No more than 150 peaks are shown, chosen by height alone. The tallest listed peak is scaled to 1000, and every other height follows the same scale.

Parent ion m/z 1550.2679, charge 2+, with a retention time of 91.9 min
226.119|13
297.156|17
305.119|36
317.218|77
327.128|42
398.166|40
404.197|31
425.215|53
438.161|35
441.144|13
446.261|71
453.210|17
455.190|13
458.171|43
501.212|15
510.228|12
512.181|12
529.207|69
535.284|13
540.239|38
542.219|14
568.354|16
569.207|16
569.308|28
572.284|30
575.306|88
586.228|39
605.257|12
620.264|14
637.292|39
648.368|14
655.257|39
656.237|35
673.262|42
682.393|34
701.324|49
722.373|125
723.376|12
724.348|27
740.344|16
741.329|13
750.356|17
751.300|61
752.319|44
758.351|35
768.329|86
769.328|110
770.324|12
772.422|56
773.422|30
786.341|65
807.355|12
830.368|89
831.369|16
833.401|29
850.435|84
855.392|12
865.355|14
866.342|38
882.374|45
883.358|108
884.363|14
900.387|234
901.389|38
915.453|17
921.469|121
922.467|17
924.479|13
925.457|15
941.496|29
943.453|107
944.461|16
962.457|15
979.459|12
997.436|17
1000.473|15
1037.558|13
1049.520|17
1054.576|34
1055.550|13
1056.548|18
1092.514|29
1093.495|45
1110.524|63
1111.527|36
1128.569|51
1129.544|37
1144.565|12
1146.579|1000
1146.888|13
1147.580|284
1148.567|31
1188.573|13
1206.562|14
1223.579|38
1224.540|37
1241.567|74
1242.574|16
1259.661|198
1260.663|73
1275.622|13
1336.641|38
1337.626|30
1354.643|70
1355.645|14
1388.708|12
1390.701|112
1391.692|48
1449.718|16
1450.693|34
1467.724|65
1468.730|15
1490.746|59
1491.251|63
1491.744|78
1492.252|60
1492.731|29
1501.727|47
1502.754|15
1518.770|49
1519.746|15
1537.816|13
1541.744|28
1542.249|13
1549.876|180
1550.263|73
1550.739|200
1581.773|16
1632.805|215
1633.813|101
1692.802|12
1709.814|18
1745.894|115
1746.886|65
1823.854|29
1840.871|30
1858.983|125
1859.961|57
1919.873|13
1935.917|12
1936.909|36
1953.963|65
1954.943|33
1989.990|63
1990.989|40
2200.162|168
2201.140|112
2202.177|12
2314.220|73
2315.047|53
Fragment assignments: int. PQ (226.119); int. PQA (297.156); y3 (317.218); int. PDN (327.128); int. PDNA (398.166); int. PQAQ (425.215); b4-NH3 (441.144); y4 (446.261); int. PDNAG (455.190); b4 (458.171); a5 (501.212); b5-NH3 (512.181); b5 (529.207); int. PDNAGS (542.219); int. PLMLI (568.354); b6-NH3 (569.207); int. PQAQF (572.284); y5 (575.306); b6 (586.228); b7-H2O (655.257); b7-NH3 (656.237); b7 (673.262); int. PLMLIN (682.393); int. PQAQFE (701.324); y6 (722.373); y6+i (723.376); a8 (758.351); b8-H2O (768.329); b8-NH3 (769.328); b8 (786.341); y7-NH3 (833.401); y7 (850.435); b9-H2O (882.374); b9-NH3 (883.358); b9-NH3+i (884.363); b9 (900.387); b9+i (901.389); y8 (921.469); y8+i (922.467); b10 (997.436); y9 (1049.520); b11-H2O (1092.514); b11-NH3 (1093.495); b11 (1110.524); b11+i (1111.527); y10-H2O (1128.569); y10-NH3 (1129.544); y10 (1146.579); y10+i (1147.580); b12-NH3 (1224.540); b12 (1241.567); b12+i (1242.574); y11 (1259.661); y11+i (1260.663); b13-H2O (1336.641); b13-NH3 (1337.626); b13 (1354.643); b13+i (1355.645); y12 (1390.701); b14-H2O (1449.718); b14-NH3 (1450.693); b14 (1467.724); b14+i (1468.730); y13-NH3 (1501.727); y13 (1518.770); precursor-NH3²⁺ (1541.744); precursor-NH3²⁺+i (1542.249); precursor²⁺ (1550.263); b15 (1581.773); y14 (1632.805); y14+i (1633.813); b16-NH3 (1692.802); b16 (1709.814); y15 (1745.894); y15+i (1746.886); b17-NH3 (1823.854); b17 (1840.871); y16 (1858.983); b18-NH3 (1936.909); b18 (1953.963); y17 (1989.990); y17+i (1990.989); y19 (2200.162); y20 (2314.220)
Assignment: MPDNAGSINPLMLINQMLPQAQFEEIGK (0.99)
Modified residues: none | Calculated monoisotopic mass: 3098.5239 Da | Bond coverage: 22 of 27 | Protein match: DRBM domain-containing protein (PSYICH_LOCUS13006, A0A9P0D5G1) | Position in protein: 336-363 | Observed mass: 3098.521 Da

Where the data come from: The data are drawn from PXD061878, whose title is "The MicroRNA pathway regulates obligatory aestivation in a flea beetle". The sample was prepared from Psylliodes chrysocephalus. Sample details: material: whole body, adult females (pool of 4). The protease used was trypsin. The instrument was Q Exactive, and the fragmentation method was HCD.